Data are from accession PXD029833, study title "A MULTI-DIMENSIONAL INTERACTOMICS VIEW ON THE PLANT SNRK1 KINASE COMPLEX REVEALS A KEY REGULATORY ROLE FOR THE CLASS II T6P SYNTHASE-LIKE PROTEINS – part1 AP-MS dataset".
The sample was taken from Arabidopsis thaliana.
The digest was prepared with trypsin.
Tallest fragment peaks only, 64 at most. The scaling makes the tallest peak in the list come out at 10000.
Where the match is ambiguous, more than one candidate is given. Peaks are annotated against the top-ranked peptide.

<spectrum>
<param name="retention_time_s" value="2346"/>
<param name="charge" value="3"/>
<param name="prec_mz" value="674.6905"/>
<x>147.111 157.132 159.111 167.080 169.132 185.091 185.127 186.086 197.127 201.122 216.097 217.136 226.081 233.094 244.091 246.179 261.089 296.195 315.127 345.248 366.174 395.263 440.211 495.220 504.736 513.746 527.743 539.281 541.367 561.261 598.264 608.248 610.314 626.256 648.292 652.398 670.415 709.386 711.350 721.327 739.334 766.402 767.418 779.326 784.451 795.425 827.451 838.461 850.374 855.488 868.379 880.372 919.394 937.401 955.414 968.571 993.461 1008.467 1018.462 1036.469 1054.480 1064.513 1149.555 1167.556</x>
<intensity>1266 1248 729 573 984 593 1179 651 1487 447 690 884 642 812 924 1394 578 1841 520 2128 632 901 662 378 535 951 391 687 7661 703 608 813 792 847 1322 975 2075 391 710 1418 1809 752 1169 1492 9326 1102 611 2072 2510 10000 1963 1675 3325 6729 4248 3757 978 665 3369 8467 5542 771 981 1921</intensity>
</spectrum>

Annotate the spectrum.
147.111 (y1) | 157.132 (internal LA-CO) | 169.132 (internal PV-CO) | 185.127 (internal LA) | 186.086 (internal AN) | 197.127 (internal PV) | 216.097 (internal NE-CO) | 226.081 (internal NE-H2O) | 233.094 (a2) | 244.091 (internal NE) | 246.179 (y2) | 261.089 (b2) | 296.195 (internal PVV) | 315.127 (internal ANE) | 345.248 (y3) | 366.174 (internal LDH) | 395.263 (internal PVVV) | 440.211 (internal NEPV) | 495.220 (internal DHLE) | 527.743 (b9 2+) | 541.367 (y5) | 598.264 (a5) | 608.248 (b5-H2O) | 626.256 (b5) | 652.398 (y6-H2O) | 670.415 (y6) | 721.327 (b6-H2O) | 739.334 (b6) | 767.418 (y7-NH3) | 784.451 (y7) | 838.461 (y8-NH3) | 850.374 (b7-H2O) | 855.488 (y8) | 868.379 (b7) | 937.401 (b8-H2O) | 955.414 (b8) | 968.571 (y9) | 1036.469 (b9-H2O) | 1054.480 (b9) | 1149.555 (b10-H2O) | 1167.556 (b10)

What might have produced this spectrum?
EMLDHLESVLANEPVVVK, confident